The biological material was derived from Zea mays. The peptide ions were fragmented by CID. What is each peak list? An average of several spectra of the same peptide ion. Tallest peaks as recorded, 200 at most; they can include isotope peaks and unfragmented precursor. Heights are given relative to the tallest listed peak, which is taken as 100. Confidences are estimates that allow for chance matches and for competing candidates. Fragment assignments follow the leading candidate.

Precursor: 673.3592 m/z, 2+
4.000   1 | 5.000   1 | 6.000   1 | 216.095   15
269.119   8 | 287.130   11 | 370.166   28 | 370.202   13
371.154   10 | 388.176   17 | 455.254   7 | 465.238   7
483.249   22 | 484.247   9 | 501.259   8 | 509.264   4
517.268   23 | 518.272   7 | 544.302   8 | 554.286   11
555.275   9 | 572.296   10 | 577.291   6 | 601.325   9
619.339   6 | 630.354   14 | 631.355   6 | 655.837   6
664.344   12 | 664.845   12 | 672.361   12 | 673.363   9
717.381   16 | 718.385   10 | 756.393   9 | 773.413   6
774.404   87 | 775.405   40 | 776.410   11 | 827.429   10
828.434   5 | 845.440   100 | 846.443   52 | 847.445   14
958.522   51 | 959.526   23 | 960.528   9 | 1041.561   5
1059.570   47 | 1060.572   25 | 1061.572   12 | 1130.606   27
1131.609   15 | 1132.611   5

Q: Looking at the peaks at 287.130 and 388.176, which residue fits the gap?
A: With a residue mass of 101.048, threonine (T) matches the gap of 101.046.

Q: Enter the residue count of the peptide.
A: The peptide has 13 residues.

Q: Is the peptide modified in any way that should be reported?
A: No.

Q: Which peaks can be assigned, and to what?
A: 370.20 y3 +TLH, 517.27 y4 +F, 630.35 y5 +L, 717.38 y6 +S, 774.40 y7 +G, 845.44 y8 +A, 958.52 y9 +L, 1059.57 y10 +T, 1130.61 y11 +A, 216.10 b2 +NT, 287.13 b3 +A, 388.18 b4 +T, 501.26 b5 +L, 572.30 b6 +A, 756.39 y7-H2O, 827.43 y8-H2O, 1041.56 y10-H2O, 269.12 b3-H2O, 370.17 b4-H2O, 371.15 b4-NH3, 483.25 b5-H2O, 554.29 b6-H2O, 555.28 b6-NH3, 544.30 a6, 664.34 p-H2O^2, 484.25 b5-H2O 13C, 518.27 y4 13C, 631.36 y5 13C, 664.85 p-H2O^2 13C, 718.39 y6 13C, 775.41 y7 13C, 776.41 y7 13C2, 828.43 y8-H2O 13C, 846.44 y8 13C, 847.45 y8 13C2, 959.53 y9 13C, 960.53 y9 13C2, 1060.57 y10 13C, 1061.57 y10 13C2, 1131.61 y11 13C, 1132.61 y11 13C2

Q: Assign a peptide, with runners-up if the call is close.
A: NTATLAGSLFTLH
Confidence in the match: firm